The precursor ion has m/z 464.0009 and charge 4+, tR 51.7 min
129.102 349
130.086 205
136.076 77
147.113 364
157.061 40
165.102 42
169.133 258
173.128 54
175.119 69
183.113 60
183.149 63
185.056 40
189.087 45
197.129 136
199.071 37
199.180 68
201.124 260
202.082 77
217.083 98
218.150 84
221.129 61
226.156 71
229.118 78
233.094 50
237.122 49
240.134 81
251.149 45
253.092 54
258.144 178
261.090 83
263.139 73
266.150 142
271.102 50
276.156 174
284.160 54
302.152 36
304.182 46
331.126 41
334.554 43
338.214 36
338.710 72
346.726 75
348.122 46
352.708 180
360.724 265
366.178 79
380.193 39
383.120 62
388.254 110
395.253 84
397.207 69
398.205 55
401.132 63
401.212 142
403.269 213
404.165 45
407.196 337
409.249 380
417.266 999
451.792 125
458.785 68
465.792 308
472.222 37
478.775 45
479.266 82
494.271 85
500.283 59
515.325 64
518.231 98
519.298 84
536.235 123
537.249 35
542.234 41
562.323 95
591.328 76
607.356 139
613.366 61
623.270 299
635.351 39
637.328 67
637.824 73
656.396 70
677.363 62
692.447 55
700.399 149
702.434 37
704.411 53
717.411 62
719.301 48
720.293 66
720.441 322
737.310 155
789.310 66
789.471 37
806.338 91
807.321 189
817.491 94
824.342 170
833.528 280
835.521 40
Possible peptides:
1. LKDHLLIPVSNSEMEK [confident, 99%]
Mods: none; Molecular formula: C81H137N21O26S; Calculated mass: 1851.9764 Da; Mass error: -1.0 ppm; Backbone bonds with an ion: 12 of 15; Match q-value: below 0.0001; Neutral mass: 1851.974 Da
Annotation: y1-H2O (129.102), y1-NH3 (130.086), y1 (147.113), int(PV-CO) (169.133), int(SE-CO) (189.087), int(PV) (197.129), int(SE-H2O) (199.071), int(SN) (202.082), int(SE) (217.083), int(EM-CO) (233.094), int(HL) (251.149), int(DH) (253.092), y2-H2O (258.144), int(EM) (261.090), int(PVS-H2O) (266.150), y2 (276.156), int(PVS) (284.160), b5^2+ (304.182), int(NSE) (331.126), int(SEM) (348.122), b6^2+ (360.724), int(DHL) (366.178), int(PVSN) (398.205), y7-NH3^2+ (404.165), y3 (407.196), b7^2+ (417.266), b8^2+ (465.792), b4 (494.271), b9^2+ (515.325), y4-H2O (518.231), y4 (536.235), b5 (607.356), y5 (623.270), a6 (692.447), b6-H2O (702.434), y6-H2O (719.301), y6-NH3 (720.293), b6 (720.441), y6 (737.310), y7-H2O (806.338), y7-NH3 (807.321), y7 (824.342), b7 (833.528)

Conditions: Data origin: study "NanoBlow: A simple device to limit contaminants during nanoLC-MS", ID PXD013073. Organism of origin: Mus musculus. Sample details: material: brain tryptic digest; dose: 100 ng peptide injected. The enzyme used for digestion was trypsin. Acquisition: HCD on Q Exactive.